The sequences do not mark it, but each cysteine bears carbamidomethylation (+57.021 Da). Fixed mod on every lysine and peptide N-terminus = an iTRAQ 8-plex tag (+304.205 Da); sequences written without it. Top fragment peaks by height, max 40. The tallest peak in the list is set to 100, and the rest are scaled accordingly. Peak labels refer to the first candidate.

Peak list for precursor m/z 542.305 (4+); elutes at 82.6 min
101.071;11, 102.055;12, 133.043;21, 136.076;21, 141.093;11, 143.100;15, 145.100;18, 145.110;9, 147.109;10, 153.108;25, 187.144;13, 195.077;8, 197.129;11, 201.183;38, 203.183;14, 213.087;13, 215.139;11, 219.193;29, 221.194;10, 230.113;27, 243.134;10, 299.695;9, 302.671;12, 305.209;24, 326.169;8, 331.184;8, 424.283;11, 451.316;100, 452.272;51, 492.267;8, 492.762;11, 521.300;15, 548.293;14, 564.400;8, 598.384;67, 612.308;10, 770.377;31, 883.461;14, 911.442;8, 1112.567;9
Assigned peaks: 451.316 is y(1), 598.384 is y(2), 770.377 is b(4), 305.209 is intact tag, 133.043 is Imm-C(cam), 883.461 is b(5), 102.055 is Imm-E, 424.283 is a(1), 101.071 is Imm-Q, 612.308 is b(2), 1112.567 is b(7), 299.695 is y(2)^2+
Peptide: FCTGLTQIETLFK - 0.99
Modified residues: only the fixed ones
Theoretical neutral mass: 2165.2016 Da
Matched intensity: 42%
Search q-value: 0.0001
Observed mass: 2165.191 Da
Residues the ladder does not order: F1-C2, T3-G4, T6-Q7, I8-L11

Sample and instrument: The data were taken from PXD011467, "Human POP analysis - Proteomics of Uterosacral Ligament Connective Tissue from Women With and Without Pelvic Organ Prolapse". Derived from Homo sapiens. Recorded for this sample: material: uterosacral ligament connective tissue. The digestion used trypsin. Analysis was carried out on Q Exactive.